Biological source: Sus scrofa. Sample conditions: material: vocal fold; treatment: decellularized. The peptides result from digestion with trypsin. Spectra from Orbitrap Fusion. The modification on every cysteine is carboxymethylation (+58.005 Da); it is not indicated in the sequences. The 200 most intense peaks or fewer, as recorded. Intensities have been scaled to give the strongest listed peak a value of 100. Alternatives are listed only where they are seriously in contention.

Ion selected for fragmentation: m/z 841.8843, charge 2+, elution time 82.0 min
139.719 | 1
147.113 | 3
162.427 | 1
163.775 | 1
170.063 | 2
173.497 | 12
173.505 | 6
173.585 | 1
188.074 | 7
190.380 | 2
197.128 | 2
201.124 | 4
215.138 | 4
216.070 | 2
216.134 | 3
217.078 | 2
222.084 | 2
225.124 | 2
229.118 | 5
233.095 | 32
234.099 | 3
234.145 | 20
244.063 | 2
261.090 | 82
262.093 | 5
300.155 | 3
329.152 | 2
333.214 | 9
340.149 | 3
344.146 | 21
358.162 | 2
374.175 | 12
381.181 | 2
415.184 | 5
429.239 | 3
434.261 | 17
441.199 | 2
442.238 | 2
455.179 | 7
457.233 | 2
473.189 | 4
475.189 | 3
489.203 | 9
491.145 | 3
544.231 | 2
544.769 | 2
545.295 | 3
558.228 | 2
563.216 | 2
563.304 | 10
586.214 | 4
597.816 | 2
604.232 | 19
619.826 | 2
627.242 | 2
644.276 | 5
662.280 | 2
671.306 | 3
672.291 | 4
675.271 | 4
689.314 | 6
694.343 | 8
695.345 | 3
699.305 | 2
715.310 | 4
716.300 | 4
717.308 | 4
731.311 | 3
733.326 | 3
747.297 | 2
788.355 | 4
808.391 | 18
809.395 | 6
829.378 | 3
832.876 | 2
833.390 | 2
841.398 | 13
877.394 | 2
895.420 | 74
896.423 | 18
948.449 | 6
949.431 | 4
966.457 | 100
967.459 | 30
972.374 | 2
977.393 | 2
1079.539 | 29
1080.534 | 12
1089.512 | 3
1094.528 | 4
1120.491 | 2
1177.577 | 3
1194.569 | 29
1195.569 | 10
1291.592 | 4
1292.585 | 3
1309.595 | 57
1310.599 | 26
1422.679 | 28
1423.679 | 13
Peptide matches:
  MEIDDLASNMETVSK (confidence 99%)
Modified residues: none
Elemental formula: C68H115N17O28S2
Calculated mass: 1681.7539 Da
Intensity explained: 83%
Backbone bonds with an ion: 13 of 14
Stretches of unproven order: M1-E2
Interpreted peaks: 147.113 y1+, 201.124 int. TV, 216.134 y2-H2O+, 229.118 int. ID, 233.095 a2+, 234.099 a2+ iso1, 234.145 y2+, 261.090 b2+, 262.093 b2+ iso1, 300.155 int. DLA, 333.214 y3+, 340.149 int. EID-H2O, 344.146 int. IDD, 358.162 int. EID, 374.175 b3+, 415.184 int. DDLA, 434.261 y4+, 457.233 int. IDDL, 473.189 int. EIDD, 489.203 b4+, 545.295 y5-H2O+, 563.304 y5+, 586.214 b5-H2O+, 604.232 b5+, 689.314 a6+, 694.343 y6+, 695.345 y6+ iso1, 699.305 b6-H2O+, 717.308 b6+, 788.355 b7+, 808.391 y7+, 809.395 y7+ iso1, 832.876 prec-H2O++, 895.420 y8+, 896.423 y8+ iso1, 948.449 y9-H2O+, 949.431 y9-NH3+, 966.457 y9+, 967.459 y9+ iso1, 1079.539 y10+, 1080.534 y10+ iso1, 1194.569 y11+, 1195.569 y11+ iso1, 1291.592 y12-H2O+, 1292.585 y12-H2O+ iso1, 1309.595 y12+, 1310.599 y12+ iso1, 1422.679 y13+, 1423.679 y13+ iso1